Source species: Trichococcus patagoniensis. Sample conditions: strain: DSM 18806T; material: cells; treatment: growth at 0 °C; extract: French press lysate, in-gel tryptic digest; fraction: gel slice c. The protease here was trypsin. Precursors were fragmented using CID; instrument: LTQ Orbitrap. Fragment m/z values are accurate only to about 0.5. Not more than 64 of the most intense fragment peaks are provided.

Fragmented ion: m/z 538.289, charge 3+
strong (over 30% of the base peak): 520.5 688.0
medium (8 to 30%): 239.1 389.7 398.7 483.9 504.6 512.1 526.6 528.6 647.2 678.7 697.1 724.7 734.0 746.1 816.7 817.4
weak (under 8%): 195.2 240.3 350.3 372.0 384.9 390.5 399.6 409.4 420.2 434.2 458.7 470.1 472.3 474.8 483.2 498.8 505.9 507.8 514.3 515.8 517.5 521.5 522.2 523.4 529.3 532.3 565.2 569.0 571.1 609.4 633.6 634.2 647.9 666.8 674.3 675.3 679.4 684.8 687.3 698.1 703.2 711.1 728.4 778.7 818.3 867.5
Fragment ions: 647.2 y5; 746.1 y6 +V; 817.4 y7 +A; 688.0 y13 2+; 504.6 y14 3+ +H; 239.1 b2 +TH; 569.0 b6; 697.1 b7 +K; 398.7 b8 2+ +V; 734.0 b14 2+; 678.7 y13-H2O 2+; 389.7 b8-H2O 2+; 724.7 b14-H2O 2+; 698.1 b7 isotope; 818.3 y7 isotope
Rank 1: THGSADKVAVYHTVK
ID confidence: 99%
Molecular formula: C71H113N21O22; Calculated mass: 1611.8369 Da; Share of listed intensity explained: 51%; From protein: Phosphate acyltransferase (plsX, A0A2T5IAE9); Taxon: Trichococcus patagoniensis; Precursor neutral mass: 1611.845 Da; Order not shown by the fragments: G3-D6, Y11-V14